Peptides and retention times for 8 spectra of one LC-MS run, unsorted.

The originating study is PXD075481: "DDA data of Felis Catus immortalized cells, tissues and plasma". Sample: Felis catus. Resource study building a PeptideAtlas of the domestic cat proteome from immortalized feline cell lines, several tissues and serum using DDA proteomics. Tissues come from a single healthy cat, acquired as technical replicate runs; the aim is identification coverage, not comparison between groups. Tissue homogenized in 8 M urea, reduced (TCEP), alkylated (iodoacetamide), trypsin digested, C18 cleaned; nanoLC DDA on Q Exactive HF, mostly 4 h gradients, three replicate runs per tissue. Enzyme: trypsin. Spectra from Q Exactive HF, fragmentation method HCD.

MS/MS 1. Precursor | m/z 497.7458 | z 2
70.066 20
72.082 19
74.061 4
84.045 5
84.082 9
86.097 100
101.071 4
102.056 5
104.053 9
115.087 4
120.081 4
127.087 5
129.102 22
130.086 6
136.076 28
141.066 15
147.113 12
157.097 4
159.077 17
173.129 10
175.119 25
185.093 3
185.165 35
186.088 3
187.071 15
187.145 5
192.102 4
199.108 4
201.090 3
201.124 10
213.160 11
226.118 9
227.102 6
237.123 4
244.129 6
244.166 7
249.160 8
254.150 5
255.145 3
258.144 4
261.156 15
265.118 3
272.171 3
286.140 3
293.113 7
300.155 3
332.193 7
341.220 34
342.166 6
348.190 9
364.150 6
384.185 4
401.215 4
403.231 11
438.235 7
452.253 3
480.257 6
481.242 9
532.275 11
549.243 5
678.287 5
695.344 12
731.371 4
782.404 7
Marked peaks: 147.113 [y1], 261.156 [y2], 332.193 [y3], 403.231 [y4], 532.275 [y5], 695.344 [y6], 187.071 [b2], 300.155 [b3], 129.102 [y1-18], 130.086 [y1-17], 244.129 [y2-17], 159.077 [a2], 364.150 [int YEA], 84.045 [imm(E-18)], 84.082 [imm(K-17)], 86.097 [imm(L/I)], 102.056 [imm(E)], 136.076 [imm(Y)]
Interpretation: ADLYEAANK (confidence 0.99)
Recorded at 15.1 min

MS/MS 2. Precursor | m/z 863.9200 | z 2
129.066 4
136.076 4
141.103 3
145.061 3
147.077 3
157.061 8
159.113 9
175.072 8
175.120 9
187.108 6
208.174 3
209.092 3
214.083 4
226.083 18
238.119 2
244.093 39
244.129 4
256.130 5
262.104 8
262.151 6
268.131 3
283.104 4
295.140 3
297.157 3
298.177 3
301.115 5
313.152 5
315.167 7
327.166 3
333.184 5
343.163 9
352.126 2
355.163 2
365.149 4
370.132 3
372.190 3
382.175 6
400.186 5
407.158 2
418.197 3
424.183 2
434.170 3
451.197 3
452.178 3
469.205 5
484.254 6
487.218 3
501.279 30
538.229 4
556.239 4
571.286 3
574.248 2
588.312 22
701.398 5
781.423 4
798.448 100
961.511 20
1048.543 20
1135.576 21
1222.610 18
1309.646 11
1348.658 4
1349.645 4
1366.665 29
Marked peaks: 175.120 [y1], 262.151 [y2], 501.279 [y5], 588.312 [y6], 701.398 [y7], 798.448 [y8], 961.511 [y9], 1048.543 [y10], 1135.576 [y11], 1222.610 [y12], 1309.646 [y13], 1366.665 [y14], 175.072 [b2], 262.104 [b3], 418.197 [b5], 484.254 [y5-17], 571.286 [y6-17], 781.423 [y8-17], 1348.658 [y14-18], 1349.645 [y14-17], 157.061 [b2-18], 244.093 [b3-18], 343.163 [b4-18], 400.186 [b5-18], 487.218 [b6-18], 574.248 [b7-18], 147.077 [a2], 145.061 [int GS], 159.113 [int SV-28], 187.108 [int SV], 238.119 [int SPA-18], 244.129 [int SVG], 256.130 [int SPA], 298.177 [int PIS], 327.166 [int SPAA], 136.076 [imm(Y)]
Interpretation: SSSVGSSSSYPISPAASR (confidence 0.99)
Recorded at 32.9 min

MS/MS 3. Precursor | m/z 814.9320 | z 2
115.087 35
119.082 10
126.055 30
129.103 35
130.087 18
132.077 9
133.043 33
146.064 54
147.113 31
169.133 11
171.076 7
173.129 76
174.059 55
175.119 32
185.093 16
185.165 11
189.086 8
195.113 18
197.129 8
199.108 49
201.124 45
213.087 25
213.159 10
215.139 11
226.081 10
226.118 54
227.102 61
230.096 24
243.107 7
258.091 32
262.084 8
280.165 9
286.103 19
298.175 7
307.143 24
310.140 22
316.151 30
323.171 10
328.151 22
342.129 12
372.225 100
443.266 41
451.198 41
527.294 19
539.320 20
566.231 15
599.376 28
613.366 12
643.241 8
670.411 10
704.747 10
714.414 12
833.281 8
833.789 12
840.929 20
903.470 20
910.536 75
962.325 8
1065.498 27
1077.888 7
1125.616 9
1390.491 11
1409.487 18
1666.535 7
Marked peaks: 147.113 [y1], 372.225 [y3], 443.266 [y4], 613.366 [y6], 714.414 [y7], 910.536 [y9], 201.124 [b2], 316.151 [b3], 129.103 [y1-18], 130.087 [y1-17], 539.320 [y5-17], 173.129 [a2], 280.165 [int PVT-18], 298.175 [int PVT]
Interpretation: SLDSTSQPVTGLAPQK (confidence 0.99)
Recorded at 40.5 min

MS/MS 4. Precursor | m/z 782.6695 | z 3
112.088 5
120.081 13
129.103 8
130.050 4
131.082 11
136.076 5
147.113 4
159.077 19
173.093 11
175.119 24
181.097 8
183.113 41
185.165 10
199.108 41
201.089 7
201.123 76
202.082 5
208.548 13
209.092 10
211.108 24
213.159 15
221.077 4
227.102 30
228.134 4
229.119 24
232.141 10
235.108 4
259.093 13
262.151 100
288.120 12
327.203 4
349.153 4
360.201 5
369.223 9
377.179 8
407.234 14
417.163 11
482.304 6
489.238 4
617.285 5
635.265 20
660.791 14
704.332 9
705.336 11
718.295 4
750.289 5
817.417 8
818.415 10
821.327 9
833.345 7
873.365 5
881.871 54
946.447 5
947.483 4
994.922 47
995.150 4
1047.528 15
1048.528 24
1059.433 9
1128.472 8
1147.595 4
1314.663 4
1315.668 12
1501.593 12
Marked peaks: 175.119 [y1], 262.151 [y2], 377.179 [y3], 635.265 [y5], 750.289 [y6], 821.327 [y7], 660.791 [y11^2+], 718.295 [y12^2+], 833.345 [y14^2+], 881.871 [y15^2+], 994.922 [y17^2+], 1059.433 [y18^2+], 229.119 [b2], 873.365 [y15-17^2+], 211.108 [b2-18], 201.123 [a2], 173.093 [int EA-28], 181.097 [int PT-18], 199.108 [int PT], 201.089 [int EA], 209.092 [int EP-18], 227.102 [int EP], 259.093 [int EE], 112.088 [imm(R-17)]
Interpretation: EVEPEPTEDRDVEADEEDSR (confidence 0.99)
Recorded at 28.3 min

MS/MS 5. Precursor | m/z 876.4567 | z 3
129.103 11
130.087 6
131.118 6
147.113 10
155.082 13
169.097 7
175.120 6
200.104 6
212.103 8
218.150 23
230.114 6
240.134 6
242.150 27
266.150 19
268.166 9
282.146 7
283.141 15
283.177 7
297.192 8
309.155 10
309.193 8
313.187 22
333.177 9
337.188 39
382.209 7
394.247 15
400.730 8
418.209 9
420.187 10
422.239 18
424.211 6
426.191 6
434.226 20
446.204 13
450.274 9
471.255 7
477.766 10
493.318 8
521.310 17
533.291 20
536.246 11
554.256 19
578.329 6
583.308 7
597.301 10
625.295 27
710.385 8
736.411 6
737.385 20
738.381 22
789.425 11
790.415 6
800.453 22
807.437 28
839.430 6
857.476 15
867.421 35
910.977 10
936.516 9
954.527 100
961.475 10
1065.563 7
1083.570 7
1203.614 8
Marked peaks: 147.113 [y1], 218.150 [y2], 333.177 [y3], 434.226 [y4], 533.291 [y5], 800.453 [y8], 400.730 [y8^2+], 857.476 [y9], 954.527 [y10], 477.766 [y10^2+], 1083.570 [y11], 910.977 [y19^2+], 242.150 [b2], 313.187 [b3], 471.255 [b5], 807.437 [b9], 129.103 [y1-18], 130.087 [y1-17], 936.516 [y10-18], 1065.563 [y11-18], 789.425 [b9-18], 790.415 [b9-17], 155.082 [int PG], 169.097 [int PA], 200.104 [int QA], 212.103 [int GPG], 230.114 [int AAS], 240.134 [int PAA], 266.150 [int PPA], 268.166 [int PGL], 282.146 [int SPP], 309.155 [int PGPG], 337.188 [int PPAA], 422.239 [int PGPGL], 521.310 [int PGPGLV], 554.256 [int PPSGSQ], 583.308 [int PGLVTD]
Interpretation: LQAASPPAAPPSGSQALEPGPGLVTDAK (confidence 0.99)
Recorded at 143.5 min

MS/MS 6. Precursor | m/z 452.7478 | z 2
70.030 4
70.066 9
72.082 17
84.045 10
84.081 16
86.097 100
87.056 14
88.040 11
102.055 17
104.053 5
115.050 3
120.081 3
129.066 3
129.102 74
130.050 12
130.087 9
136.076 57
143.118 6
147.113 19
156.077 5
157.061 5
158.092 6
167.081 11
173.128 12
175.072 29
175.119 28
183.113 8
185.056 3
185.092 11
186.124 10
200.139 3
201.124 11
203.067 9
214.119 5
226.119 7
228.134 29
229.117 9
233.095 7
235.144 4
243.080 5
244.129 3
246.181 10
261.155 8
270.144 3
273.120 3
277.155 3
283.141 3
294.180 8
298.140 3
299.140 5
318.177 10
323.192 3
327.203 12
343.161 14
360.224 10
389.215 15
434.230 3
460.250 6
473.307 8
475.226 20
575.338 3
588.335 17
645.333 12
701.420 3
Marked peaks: 147.113 [y1], 261.155 [y2], 389.215 [y3], 460.250 [y4], 233.095 [b2], 129.102 [y1-18], 130.087 [y1-17], 244.129 [y2-17], 72.082 [imm(V)], 84.045 [imm(Q-17)], 84.081 [imm(K-17)], 86.097 [imm(L/I)], 87.056 [imm(N)], 104.053 [imm(M)]
Interpretation: TMIVAQNK (confidence 0.85) / none of these (confidence 0.15)
Probable co-eluting peptide: DSLDINVK, 2+, precursor 452.25. Ions: 203.067 [b2], 246.181 [y2], 360.224 [y3], 473.307 [y4], 588.335 [y5], 701.420 [y6]
Recorded at 139.5 min

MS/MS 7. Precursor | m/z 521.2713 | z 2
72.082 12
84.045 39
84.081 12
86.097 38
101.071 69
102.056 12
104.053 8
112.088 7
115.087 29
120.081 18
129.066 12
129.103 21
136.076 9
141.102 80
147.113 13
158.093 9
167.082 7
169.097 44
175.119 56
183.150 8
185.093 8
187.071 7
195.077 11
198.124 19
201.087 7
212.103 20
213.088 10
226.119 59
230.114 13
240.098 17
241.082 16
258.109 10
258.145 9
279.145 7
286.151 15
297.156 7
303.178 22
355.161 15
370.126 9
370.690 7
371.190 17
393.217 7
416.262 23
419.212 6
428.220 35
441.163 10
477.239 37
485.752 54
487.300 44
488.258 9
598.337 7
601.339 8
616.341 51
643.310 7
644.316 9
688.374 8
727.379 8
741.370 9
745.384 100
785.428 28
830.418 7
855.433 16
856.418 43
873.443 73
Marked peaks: 175.119 [y1], 303.178 [y2], 416.262 [y3], 487.300 [y4], 616.341 [y5], 745.384 [y6], 873.443 [y7], 485.752 [y8^2+], 169.097 [b2], 297.156 [b3], 158.093 [y1-17], 286.151 [y2-17], 598.337 [y5-18], 727.379 [y6-18], 855.433 [y7-18], 856.418 [y7-17], 428.220 [y7-18^2+], 477.239 [y8-17^2+], 279.145 [b3-18], 141.102 [a2], 198.124 [int PQ-28], 201.087 [int EA], 226.119 [int PQ], 230.114 [int QE-28], 240.098 [int QE-18], 258.109 [int QE], 355.161 [int PQE], 84.045 [imm(E-18)], 86.097 [imm(L/I)], 101.071 [imm(Q)], 102.056 [imm(E)], 112.088 [imm(R-17)]
Interpretation: APQEEALQR (confidence 0.99)
Recorded at 11.5 min

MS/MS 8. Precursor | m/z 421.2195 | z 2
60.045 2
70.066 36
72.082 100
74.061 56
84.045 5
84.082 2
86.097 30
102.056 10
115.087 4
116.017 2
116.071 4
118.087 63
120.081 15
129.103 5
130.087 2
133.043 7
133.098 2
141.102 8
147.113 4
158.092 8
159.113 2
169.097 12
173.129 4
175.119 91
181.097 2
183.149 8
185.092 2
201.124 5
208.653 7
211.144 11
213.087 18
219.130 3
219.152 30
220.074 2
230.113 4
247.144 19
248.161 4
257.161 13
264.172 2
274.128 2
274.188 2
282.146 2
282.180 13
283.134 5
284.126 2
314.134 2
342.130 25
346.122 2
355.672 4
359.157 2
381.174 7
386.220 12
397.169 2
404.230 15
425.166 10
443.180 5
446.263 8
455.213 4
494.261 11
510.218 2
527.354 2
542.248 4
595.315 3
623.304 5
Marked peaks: 118.087 [y1], 219.130 [y2], 211.144 [b2], 282.180 [b3], 494.261 [b5], 623.304 [b6], 201.124 [y2-18], 542.248 [y5-18], 264.172 [b3-18], 183.149 [a2], 284.126 [int APD], 342.130 [int PDE], 346.122 [int DET], 381.174 [int PAPD], 443.180 [int PDET], 510.218 [int PAPDE], 70.066 [imm(P)], 72.082 [imm(V)], 74.061 [imm(T)], 84.045 [imm(E-18)], 86.097 [imm(L/I)], 102.056 [imm(E)]
Interpretation: LPAPDETV (confidence 0.95)
Recorded at 36.0 min